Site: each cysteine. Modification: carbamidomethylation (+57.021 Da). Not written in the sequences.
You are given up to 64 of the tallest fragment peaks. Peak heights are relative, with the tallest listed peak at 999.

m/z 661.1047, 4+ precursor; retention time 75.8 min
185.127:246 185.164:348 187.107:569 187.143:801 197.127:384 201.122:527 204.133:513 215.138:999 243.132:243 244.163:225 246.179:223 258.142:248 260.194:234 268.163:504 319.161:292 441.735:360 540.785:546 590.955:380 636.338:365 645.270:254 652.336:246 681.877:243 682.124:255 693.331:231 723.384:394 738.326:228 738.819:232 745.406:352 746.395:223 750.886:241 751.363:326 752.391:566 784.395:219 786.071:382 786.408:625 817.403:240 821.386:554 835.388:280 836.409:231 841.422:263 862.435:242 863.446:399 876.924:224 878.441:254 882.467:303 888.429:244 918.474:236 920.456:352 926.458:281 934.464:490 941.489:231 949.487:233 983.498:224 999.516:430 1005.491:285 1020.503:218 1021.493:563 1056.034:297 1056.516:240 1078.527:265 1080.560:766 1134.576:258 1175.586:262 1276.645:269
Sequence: ATITSGLTVQRAGAYAPTHEEVAAVK, 0.90
Formula: C115H189N33O38
Precursor mass error: +1.0 ppm
Explained intensity: 30%
Bonds covered: 10 of 25
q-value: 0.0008
Measured neutral mass: 2640.390 Da
Residues the ladder does not order: A1-I3, G6-L7, V9-A16, H19-E21, V22-A24, V25-K26
Identified fragments: 1080.56 = y10, 786.41 = y23+++ M+1, 752.39 = y22+++, 540.79 = y10++, 268.16 = b3-H2O, 999.52 = y19++, 723.38 = y21+++, 786.07 = y23+++, 441.74 = y8++, 745.41 = b8, 882.47 = y8, 1276.65 = y25-H2O++, 1134.58 = y11-NH3, 258.14 = int SGL, 244.16 = y5++, 983.50 = y9, 246.18 = y2

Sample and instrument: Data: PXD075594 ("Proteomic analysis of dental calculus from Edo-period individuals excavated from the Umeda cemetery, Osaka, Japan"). The proteins underwent trypsin digestion. Instrument used: Q Exactive Plus. Fragmentation used: HCD.